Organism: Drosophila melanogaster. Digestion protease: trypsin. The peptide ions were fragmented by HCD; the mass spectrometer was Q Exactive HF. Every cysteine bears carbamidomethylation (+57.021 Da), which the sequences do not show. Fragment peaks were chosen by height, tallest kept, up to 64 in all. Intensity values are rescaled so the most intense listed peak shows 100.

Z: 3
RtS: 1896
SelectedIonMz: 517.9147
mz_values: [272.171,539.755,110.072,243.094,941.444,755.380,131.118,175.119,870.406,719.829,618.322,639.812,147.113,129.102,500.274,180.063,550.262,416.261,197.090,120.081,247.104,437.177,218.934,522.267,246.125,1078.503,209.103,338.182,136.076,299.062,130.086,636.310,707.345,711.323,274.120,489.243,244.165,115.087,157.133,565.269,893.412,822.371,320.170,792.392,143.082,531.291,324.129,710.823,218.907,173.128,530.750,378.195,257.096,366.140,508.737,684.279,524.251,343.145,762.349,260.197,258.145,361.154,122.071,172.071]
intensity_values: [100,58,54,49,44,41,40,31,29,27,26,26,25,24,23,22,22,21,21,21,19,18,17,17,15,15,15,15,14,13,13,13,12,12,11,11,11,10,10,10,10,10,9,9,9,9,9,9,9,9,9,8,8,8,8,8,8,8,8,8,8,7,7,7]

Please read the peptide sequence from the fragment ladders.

Precursor m/z 517.9147, charge 3+, neutral mass 1550.722 Da.

y ions, from the C-terminus, starting at water plus a proton (19.018):
y1 175.119: +156.101 = R
y3 416.261: +241.142 = possibly L/I + Q
y4 531.291: +115.030 = D
y5 618.322: +87.031 = S
y6 755.380: +137.058 = H
y7 870.406: +115.026 = D
y8 941.444: +71.038 = A
y9 1078.503: +137.059 = H
From the final y ion to the full peptide (MH+): 473.23 = an unread stretch

Stepping through the b ions from the N-terminus, beginning from a proton (1.007):
b2 274.120: +273.113 = possibly C(+57.02) + L/I, or S + W
b3 361.154: +87.034 = S

Across the two ladders, b 361.154 to the complement of y 1078.503: 113.08 = L/I

The steps fix (273.113 Da)SLHADHSD(241.142 Da)R, where a mass stands for residues that they leave open. Read L as L or I.

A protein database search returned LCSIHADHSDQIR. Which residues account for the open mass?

Gap 273.113 -> LC(cam) (273.115)
Gap 241.142 -> QI (241.143)
Its calculated mass is 1550.726 Da, and the precursor gives 1550.722.

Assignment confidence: 99%
Fragment annotation:
539.755  y9++
110.072  imm(H)
941.444  y8+
755.380  y6+
175.119  y1+
870.406  y7+
719.829  y12++
618.322  y5+
639.812  y11++
416.261  y3+
246.125  a2+
1078.503  y9+
338.182  internal SIH
711.323  y12-H2O++ 13C
274.120  b2+
320.170  internal SIH-H2O
531.291  y4+
324.129  internal HAD
710.823  y12-H2O++
530.750  y9-H2O++
378.195  y6++
343.145  b3-H2O+
361.154  b3+